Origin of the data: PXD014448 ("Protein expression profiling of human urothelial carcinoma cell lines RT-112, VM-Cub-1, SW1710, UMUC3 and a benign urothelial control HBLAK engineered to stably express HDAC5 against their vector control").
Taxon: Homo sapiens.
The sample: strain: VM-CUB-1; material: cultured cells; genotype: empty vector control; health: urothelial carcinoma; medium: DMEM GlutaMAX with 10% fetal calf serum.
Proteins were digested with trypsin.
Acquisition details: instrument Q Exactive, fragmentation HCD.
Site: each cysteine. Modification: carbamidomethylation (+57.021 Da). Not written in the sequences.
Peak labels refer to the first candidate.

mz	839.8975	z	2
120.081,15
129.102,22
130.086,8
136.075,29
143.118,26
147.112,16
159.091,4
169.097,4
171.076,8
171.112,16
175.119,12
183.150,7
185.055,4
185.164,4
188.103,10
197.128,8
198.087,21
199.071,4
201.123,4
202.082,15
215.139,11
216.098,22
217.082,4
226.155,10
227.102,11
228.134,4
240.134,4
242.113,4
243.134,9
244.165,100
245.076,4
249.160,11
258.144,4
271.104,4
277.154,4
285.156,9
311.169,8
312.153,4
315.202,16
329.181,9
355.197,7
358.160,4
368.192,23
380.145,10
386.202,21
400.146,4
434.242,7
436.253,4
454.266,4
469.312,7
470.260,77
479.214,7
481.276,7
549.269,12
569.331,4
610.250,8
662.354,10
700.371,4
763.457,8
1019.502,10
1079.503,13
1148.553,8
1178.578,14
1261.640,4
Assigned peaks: 129.102 [y1-H2O+] | 147.112 [y1+] | 202.082 [b2+] | 549.269 [y4+] | 662.354 [y5+] | 1019.502 [y8+] | 1148.553 [y9+] | 130.086 [y1-NH3+] | 271.104 [b3-H2O+] | 185.055 [b2-NH3+] | 1261.640 [y10+] | 258.144 [y2-H2O+] | 400.146 [b4-H2O+]
Ranked matches: {"SNSELEDEILCLEK": "good"}
Modified residues: only the fixed ones | Molecular formula: C69H115N17O29S | Monoisotopic mass: 1677.7767 Da | Bond coverage: 7 of 13 | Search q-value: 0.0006 | Observed mass: 1677.780 Da | Residues whose order the peaks leave open: S1-N2, S3-E4, D7-I9, C11-E13
Probably mixed in: GINTLVTYDMVPEPK (2+, m/z 838.93): 171.112 [b2+] | 244.165 [y2+] | 285.156 [b3+] | 386.202 [b4+] | 470.260 [y4+] | 569.331 [y5+] | 700.371 [y6+] | 1079.503 [y9+] | 1178.578 [y10+]